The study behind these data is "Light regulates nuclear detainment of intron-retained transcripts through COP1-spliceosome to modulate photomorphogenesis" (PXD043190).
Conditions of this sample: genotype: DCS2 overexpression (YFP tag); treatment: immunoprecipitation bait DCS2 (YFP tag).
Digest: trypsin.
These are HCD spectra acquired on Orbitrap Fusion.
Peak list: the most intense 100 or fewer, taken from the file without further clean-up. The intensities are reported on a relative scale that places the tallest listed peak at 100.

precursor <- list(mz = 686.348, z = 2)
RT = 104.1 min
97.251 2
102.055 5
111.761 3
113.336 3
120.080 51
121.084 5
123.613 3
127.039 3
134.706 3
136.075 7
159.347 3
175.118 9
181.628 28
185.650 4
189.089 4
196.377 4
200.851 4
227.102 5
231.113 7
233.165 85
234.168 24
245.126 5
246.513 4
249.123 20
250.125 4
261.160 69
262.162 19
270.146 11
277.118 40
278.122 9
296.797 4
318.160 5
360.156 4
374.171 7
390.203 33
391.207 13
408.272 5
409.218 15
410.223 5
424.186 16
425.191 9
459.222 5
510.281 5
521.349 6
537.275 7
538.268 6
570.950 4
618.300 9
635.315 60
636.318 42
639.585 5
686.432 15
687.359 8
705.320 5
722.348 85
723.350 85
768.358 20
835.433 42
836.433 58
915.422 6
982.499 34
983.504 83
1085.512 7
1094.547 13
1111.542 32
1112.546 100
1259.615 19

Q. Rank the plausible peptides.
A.
#1 IFEFLSPEFSR, 99%

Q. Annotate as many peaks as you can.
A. immonium E (102.055); immonium F (120.080); immonium F isotope (121.084); y1+ (175.118); PE internal (227.102); a2+ (233.165); a2+ isotope (234.168); y2-NH3+ (245.126); FE-CO internal (249.123); FE-CO internal isotope (250.125); b2+ (261.160); b2+ isotope (262.162); FE internal (277.118); FE internal isotope (278.122); y5++ (318.160); PEF internal (374.171); b3+ (390.203); y3-H2O+ (391.207); y3+ (409.218); y3+ isotope (410.223); FEF internal (424.186); FEF internal isotope (425.191); b4+ (537.275); y4+ (538.268); y5+ (635.315); y5+ isotope (636.318); y6-NH3+ (705.320); y6+ (722.348); y7+ (835.433); y8+ (982.499); y9+ (1111.542)